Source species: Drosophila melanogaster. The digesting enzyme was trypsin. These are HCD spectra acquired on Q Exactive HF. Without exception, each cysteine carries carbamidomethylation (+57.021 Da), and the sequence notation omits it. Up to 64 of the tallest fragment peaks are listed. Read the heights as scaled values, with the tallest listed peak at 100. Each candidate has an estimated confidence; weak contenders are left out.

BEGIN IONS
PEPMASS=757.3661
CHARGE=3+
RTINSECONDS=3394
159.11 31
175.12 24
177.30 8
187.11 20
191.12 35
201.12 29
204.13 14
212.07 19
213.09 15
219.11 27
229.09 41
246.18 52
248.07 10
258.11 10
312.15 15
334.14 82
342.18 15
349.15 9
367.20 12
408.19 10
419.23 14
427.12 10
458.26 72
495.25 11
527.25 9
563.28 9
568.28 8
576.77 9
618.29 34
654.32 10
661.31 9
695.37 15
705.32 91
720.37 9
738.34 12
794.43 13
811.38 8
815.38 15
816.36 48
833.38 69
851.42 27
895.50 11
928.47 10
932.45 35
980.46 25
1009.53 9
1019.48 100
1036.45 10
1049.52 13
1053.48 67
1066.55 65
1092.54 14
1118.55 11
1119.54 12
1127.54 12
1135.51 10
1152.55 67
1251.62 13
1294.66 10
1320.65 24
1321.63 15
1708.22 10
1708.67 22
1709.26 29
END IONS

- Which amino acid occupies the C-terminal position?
  K, lysine.

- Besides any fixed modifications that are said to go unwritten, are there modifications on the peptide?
  No reportable modification.

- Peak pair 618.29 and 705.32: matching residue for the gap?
  Observed 87.03, residue mass 87.03, matched to serine (S).

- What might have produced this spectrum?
  NNLCVHLSDVVSVQSCPDVK [confident, 99%]

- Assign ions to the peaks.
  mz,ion
1019.48,y9
705.32,y6
458.26,y4
833.38,y7
1152.55,b10
1053.48,b9
246.18,y2
816.36,y7-NH3
229.09,b2
932.45,y8
618.29,y5
159.11,internal VS-CO
201.12,internal LS
851.42,b7
1320.65,b12-H2O
187.11,internal VS
212.07,b2-NH3
1321.63,b12-NH3
213.09,internal PD
342.18,b3
312.15,internal PDV
1251.62,b11
738.34,b6
1118.55,y10
1135.51,b10-NH3
408.19,y7-H2O^2+
1036.45,b9-NH3
248.07,internal SC
527.25,b9^2+
661.31,b12-NH3^2+
576.77,b10^2+

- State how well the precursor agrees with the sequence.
  Against the calculated m/z of 757.3683, the error is -2.9 ppm.

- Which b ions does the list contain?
  b2, b3, b6, b7, b9, b10 and b11.

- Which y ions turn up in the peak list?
  y2, y4, y5, y6, y7, y8, y9 and y10.